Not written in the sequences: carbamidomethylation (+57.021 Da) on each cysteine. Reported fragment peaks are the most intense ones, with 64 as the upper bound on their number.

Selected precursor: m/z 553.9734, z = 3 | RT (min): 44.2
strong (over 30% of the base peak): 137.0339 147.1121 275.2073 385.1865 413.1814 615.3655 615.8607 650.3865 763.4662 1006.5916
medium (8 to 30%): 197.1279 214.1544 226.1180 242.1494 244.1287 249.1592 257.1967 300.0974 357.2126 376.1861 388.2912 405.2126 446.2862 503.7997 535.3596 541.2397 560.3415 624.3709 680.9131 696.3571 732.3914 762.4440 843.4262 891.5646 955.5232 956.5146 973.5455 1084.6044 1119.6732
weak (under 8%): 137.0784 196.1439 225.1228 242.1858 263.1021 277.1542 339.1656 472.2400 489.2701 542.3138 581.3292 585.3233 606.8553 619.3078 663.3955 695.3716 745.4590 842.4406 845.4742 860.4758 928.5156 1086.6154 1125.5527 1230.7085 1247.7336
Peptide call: unassigned
Observed mass: 1658.898 Da

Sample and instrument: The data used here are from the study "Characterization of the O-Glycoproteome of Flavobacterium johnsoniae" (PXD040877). The sample is from Flavobacterium johnsoniae UW101. Conditions of this sample: strain: UW101; extract: SDS-PAGE gel bands, trypsin digest. Protease: trypsin. Analysis was carried out on Orbitrap Fusion Lumos.